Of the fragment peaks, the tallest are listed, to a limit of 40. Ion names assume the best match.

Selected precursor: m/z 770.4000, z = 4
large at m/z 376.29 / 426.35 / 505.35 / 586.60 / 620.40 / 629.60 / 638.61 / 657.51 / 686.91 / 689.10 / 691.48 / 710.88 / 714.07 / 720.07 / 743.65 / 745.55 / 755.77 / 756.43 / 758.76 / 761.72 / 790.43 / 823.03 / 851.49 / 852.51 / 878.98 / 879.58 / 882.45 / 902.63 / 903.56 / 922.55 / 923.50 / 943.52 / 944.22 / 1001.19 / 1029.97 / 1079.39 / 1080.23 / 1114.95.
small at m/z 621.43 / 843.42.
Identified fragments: [(376.29, "y1"), (505.35, "y2"), (620.40, "y3"), (691.48, "y4"), (851.49, "y5"), (426.35, "y5++"), (922.55, "y6"), (882.45, "y14++"), (878.98, "b11++"), (943.52, "b12++"), (1001.19, "b13++"), (1029.97, "b14++"), (1079.39, "b15++"), (1114.95, "b16++"), (621.43, "y3 isotope"), (852.51, "y5 isotope"), (923.50, "y6 isotope")]
Candidate peptides:
1. [TMT6plex]-IK[TMT6plex]EDLEEQEALEDGVAC[Carbamidomethyl]ADEK[TMT6plex] 99%
Modifications: a TMT 6/10/11-plex tag on the N-terminus, a TMT 6/10/11-plex tag on K2, carbamidomethylation on C17 and a TMT 6/10/11-plex tag on K21
Formula: C122[13C]12H219N28[15N]3O48S
Theoretical neutral mass: 3077.5683 Da
Share of listed intensity explained: 44%
Cleavages seen: 11 of 20
Protein match: Small subunit processome component 20 homolog (UTP20, O75691)
Observed mass: 3077.571 Da
Order taken from the database: I1-E7, Q8-L11

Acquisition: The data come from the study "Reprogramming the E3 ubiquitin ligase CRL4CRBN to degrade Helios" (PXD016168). The sample was prepared from Homo sapiens. Sample details: run type: fraction series; strain: Jurkat; material: cells; health: T-cell acute lymphoblastic leukemia cell line; time: 4 hours; tmt channels: vehicle (DMSO) x3, ALV1 1 µM, ALV2 1 µM; fraction: 14. For digestion, trypsin was used. Tandem mass spectra were obtained on Orbitrap Fusion Lumos by means of CID fragmentation. Fragment masses are of low resolution, good to about 0.5 m/z.